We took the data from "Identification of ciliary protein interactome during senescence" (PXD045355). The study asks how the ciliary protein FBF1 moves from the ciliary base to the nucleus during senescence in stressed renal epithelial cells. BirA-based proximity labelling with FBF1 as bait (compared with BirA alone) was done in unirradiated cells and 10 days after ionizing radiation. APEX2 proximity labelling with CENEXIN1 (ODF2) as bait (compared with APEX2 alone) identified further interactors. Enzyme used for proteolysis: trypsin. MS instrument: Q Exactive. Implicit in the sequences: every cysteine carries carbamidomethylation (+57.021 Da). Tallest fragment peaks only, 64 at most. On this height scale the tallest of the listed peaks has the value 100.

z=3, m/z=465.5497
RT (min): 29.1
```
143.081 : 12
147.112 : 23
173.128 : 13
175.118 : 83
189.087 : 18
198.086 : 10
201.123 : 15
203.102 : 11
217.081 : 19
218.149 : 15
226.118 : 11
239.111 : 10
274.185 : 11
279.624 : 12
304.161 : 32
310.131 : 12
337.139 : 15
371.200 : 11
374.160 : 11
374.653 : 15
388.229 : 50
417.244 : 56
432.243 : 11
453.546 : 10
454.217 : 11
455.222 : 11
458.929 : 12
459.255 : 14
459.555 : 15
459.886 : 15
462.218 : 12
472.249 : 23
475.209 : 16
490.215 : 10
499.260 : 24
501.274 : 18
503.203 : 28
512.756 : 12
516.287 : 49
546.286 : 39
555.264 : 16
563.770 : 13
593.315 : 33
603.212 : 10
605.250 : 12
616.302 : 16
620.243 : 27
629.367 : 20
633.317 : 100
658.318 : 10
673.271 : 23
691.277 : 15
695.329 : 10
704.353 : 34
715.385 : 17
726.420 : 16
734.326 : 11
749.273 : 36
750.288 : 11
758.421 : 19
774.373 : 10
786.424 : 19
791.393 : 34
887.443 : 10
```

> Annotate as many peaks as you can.
175.12,y1 +R
304.16,y2 +E
417.24,y3 +L
546.29,y4 +E
633.32,y5 +S
704.35,y6 +A
791.39,y7 +S
374.16,b3 +GRC
503.20,b4 +E
691.28,b6 +TS
673.27,b6-H2O
337.14,b6-H2O 2+
475.21,a4

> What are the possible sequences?
GRCETSASELER (confidence 0.99)

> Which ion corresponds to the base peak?
It is y5 at m/z 633.317: the last 5 residues (SELER), charge 1+.

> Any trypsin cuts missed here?
1 altogether: after R2.

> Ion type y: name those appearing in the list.
y1, y2, y3, y4, y5, y6 and y7.

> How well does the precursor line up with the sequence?
The m/z should be 465.5491 in theory, so the error is +1.2 ppm.